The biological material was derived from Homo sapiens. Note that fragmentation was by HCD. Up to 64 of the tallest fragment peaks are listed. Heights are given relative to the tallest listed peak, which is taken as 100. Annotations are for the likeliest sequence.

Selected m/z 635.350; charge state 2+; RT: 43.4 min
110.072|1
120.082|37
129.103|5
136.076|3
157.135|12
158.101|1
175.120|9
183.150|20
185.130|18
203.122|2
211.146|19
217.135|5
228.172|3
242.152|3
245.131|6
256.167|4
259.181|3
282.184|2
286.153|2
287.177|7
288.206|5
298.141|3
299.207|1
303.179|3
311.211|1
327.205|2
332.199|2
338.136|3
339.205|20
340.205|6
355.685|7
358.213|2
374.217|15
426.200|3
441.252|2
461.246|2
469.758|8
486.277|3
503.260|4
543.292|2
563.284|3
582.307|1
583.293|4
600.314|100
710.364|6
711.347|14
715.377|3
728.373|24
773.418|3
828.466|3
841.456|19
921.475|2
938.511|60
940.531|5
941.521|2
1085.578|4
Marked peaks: {"175.120": "y1 +R", "303.179": "y2 +Q", "374.217": "y3 +A", "503.260": "y4 +E", "600.314": "y5 +P", "728.373": "y6 +Q", "841.456": "y7 +L", "938.511": "y8 +P", "469.758": "y8^2", "1085.578": "y9 +F", "543.292": "y9^2", "185.130": "b2 +LA", "332.199": "b3 +F", "286.153": "y2-17", "582.307": "y5-18", "583.293": "y5-17", "710.364": "y6-18", "711.347": "y6-17", "355.685": "y6-18^2", "461.246": "y8-17^2", "157.135": "a2", "183.150": "int PL-28", "211.146": "int PL", "217.135": "int FP-28", "242.152": "int LQ", "245.131": "int FP", "298.141": "int PEA", "339.205": "int PLQ", "358.213": "int FPL", "426.200": "int QPEA", "486.277": "int FPLQ", "120.082": "Imm-F"}
Candidate: LAFPLQPEAQR
How sure: good, 90%
Formula: C58H92N16O16
Monoisotopic mass: 1268.6877 Da
Share of listed intensity explained: 86%
Taxon: Homo sapiens
Order not fixed by the main ion series: L1-A2